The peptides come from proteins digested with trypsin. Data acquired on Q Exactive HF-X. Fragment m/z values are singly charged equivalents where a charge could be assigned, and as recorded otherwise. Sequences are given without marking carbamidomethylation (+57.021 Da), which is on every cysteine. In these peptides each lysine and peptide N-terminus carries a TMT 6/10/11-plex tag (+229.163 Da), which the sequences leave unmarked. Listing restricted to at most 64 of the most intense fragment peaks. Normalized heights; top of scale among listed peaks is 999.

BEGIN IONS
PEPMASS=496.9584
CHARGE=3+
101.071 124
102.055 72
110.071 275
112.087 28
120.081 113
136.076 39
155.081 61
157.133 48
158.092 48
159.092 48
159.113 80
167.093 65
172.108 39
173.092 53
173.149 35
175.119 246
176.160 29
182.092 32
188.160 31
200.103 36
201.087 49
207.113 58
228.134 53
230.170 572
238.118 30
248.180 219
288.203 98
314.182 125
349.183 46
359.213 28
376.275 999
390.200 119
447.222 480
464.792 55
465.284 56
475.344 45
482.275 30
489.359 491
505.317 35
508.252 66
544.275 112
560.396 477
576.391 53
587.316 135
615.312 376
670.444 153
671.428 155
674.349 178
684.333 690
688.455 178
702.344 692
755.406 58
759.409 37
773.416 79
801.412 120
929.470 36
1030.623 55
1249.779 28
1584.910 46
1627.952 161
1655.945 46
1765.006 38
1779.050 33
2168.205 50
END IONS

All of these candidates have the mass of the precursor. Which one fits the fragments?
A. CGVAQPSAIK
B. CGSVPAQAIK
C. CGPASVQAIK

Candidate C, CGPASVQAIK. b and y ions matched: 6 for A, 8 for B and 11 for C.

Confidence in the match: confident
Fragment matches: 376.275 y1, 702.344 b5, 684.333 b5-H2O, 230.170 whole tag, 489.359 y2, 447.222 b2, 560.396 y3, 615.312 b4, 688.455 y4, 674.349 a5, 671.428 y4-NH3, 670.444 y4-H2O, 587.316 a4, 101.071 immonium Q, 801.412 b6, 390.200 b1, 544.275 b3, 773.416 a6, 155.081 GP internal, 228.134 VQ internal, 172.108 QA-CO internal, 200.103 QA internal, 929.470 b7